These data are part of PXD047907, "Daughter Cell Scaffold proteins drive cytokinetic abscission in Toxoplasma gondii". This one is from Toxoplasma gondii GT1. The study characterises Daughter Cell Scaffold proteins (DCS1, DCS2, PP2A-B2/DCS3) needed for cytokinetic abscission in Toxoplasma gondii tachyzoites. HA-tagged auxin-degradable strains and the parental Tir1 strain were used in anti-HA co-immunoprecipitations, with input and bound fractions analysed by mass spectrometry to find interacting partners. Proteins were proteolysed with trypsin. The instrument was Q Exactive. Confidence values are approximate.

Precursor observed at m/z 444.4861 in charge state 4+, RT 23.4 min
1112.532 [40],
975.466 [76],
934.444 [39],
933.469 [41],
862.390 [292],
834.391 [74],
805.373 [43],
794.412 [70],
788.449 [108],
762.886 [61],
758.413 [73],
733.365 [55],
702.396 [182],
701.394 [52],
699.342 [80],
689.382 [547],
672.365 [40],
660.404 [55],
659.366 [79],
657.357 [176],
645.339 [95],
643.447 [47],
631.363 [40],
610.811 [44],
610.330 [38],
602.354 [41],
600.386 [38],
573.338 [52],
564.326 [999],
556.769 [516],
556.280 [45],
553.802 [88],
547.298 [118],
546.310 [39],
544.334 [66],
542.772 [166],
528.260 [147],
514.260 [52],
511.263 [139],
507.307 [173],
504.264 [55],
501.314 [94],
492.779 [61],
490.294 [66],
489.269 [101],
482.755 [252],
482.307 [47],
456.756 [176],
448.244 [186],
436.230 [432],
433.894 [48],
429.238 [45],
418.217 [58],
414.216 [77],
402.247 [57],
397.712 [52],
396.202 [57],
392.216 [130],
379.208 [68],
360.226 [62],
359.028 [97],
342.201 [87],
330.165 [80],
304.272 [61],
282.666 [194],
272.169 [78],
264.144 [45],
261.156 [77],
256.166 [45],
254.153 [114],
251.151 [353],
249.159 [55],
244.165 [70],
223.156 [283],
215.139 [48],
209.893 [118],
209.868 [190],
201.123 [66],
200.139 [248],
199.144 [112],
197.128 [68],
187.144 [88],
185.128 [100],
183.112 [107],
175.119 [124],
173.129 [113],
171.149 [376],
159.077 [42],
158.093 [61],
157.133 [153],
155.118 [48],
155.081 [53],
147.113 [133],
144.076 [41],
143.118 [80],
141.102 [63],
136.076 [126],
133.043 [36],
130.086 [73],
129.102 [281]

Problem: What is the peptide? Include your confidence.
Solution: HLYIRPDC[Carbamidomethyl]GVGGFRK
Match confidence: very high, 99%

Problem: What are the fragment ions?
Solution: y5 (564.326), b9(2+) (556.769), b2 (251.151), a2 (223.156), y1-18 (129.102), y5(2+) (282.666), b7(2+) (448.244), y4 (507.307), b8(2+) (528.260), y1 (147.113), Imm-Y (136.076), y5-17 (547.298), y4(2+) (254.153), b5(2+) (342.201), b3 (414.216), y1-17 (130.086), y13(2+) (762.886), int. GGFR (418.217), b3-18 (396.202), b9 (1112.532), Imm-C(cam) (133.043)

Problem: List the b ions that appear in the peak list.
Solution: b2, b3, b5, b7, b8 and b9.

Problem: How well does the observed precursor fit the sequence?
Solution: Computed m/z 444.4847, giving +3.2 ppm error.